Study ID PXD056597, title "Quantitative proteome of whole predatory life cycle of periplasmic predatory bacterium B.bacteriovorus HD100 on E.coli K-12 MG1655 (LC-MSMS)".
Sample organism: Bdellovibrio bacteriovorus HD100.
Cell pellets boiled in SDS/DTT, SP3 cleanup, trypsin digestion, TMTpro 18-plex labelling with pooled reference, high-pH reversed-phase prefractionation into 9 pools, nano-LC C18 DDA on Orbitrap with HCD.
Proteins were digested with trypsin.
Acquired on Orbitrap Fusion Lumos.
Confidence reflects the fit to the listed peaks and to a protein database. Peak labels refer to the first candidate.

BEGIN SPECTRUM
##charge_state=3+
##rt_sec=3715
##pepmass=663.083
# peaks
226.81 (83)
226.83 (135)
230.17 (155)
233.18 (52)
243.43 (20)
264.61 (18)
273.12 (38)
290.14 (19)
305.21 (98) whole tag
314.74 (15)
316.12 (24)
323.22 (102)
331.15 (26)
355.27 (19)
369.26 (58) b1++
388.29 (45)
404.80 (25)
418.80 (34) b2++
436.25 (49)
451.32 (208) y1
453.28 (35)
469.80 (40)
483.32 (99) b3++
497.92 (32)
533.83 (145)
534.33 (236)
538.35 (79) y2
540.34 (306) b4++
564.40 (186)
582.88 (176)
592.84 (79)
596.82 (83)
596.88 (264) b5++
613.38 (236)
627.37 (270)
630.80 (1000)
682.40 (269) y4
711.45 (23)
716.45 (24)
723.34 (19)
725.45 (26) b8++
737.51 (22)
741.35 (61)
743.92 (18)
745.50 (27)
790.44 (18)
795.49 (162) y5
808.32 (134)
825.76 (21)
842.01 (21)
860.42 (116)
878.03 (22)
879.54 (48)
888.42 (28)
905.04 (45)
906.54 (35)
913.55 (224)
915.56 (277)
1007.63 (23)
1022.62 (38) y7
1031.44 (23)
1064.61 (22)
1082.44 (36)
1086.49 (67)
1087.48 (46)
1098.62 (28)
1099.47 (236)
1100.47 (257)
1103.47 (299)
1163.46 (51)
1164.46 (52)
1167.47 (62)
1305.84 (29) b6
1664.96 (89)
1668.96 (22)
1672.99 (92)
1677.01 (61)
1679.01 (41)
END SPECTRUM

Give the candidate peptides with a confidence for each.
[TMTpro]-K[TMTpro]VENILGSSK[TMTpro] - very high

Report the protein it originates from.
Ribosomal RNA large subunit methyltransferase H (rlmH, Q6MGS7), residues 87 to 96.

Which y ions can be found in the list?
y1, y2, y4, y5 and y7.

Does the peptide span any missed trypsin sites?
Cleavage was missed after K1, for a total of 1.

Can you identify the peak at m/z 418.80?
m/z 418.80, ion b2++, the first 2 residues (KV), charge 2+.